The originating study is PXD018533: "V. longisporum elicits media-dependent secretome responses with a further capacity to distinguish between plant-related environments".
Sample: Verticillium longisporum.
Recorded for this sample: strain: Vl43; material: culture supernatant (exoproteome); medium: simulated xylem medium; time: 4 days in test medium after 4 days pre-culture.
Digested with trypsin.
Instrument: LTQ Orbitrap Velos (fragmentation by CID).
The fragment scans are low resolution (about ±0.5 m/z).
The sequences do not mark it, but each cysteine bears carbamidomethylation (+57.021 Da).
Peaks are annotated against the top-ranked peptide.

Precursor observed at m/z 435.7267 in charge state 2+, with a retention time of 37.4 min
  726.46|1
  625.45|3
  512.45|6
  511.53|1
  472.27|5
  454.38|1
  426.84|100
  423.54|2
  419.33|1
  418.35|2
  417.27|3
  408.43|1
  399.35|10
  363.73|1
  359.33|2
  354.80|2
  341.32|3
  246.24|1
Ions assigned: 399.35: y3 +GWH, 512.45: y4 +L, 625.45: y5 +L, 472.27: b5, 341.32: b4-H2O, 426.84: precursor-H2O²⁺
Possible sequences:
1. SGTLLGWH [0.99]
Formula: C40H59N11O11
Monoisotopic mass: 869.4396 Da
Bond coverage: 3 of 7
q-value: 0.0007
Termini: one end was not made by the enzyme
Order taken from the database: S1-T3, G6-H8